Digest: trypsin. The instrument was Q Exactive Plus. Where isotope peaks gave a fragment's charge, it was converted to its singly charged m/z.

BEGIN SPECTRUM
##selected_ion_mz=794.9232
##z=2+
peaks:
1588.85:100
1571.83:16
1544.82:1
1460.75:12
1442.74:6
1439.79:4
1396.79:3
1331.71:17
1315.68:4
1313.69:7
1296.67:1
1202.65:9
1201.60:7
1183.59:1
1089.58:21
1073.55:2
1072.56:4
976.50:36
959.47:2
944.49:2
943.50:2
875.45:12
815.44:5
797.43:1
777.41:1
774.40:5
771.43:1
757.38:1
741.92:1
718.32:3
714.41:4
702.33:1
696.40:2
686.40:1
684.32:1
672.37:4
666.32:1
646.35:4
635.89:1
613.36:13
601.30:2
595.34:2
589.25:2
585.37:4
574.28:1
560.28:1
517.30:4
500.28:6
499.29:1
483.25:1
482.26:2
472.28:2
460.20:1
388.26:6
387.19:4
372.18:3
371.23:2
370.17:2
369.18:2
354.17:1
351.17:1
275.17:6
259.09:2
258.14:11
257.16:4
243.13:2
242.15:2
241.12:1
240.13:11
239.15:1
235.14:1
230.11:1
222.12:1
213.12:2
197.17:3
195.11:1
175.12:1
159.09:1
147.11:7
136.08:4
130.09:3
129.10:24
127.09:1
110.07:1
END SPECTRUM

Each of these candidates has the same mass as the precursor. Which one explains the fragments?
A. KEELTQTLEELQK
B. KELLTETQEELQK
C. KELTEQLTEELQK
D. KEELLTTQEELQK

Choose D, KEELLTTQEELQK.

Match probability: 0.99
Peak annotations: {"129.10": "y1-H2O", "130.09": "y1-NH3", "147.11": "y1", "230.11": "int. TQ", "240.13": "b2-H2O", "241.12": "b2-NH3", "242.15": "int. LQ", "243.13": "int. EL", "257.16": "y2-H2O", "258.14": "b2", "259.09": "int. EE", "275.17": "y2", "354.17": "int. EEL-H2O", "369.18": "b3-H2O", "370.17": "b3-NH3", "371.23": "y3-NH3", "372.18": "int. EEL", "387.19": "b3", "388.26": "y3", "460.20": "int. TTQE", "472.28": "a4", "482.26": "b4-H2O", "483.25": "b4-NH3", "499.29": "y4-H2O", "500.28": "b4", "517.30": "y4", "585.37": "a5", "595.34": "b5-H2O", "601.30": "b10^2", "613.36": "b5", "646.35": "y5", "696.40": "b6-H2O", "714.41": "b6", "757.38": "y6-NH3", "774.40": "y6", "815.44": "b7", "875.45": "y7", "943.50": "b8", "959.47": "y8-NH3", "976.50": "y8", "1072.56": "b9", "1089.58": "y9", "1183.59": "b10-H2O", "1201.60": "b10", "1296.67": "b11-H2O", "1313.69": "y11-H2O", "1331.71": "y11", "1442.74": "b12", "1460.75": "y12", "1588.85": "parent"}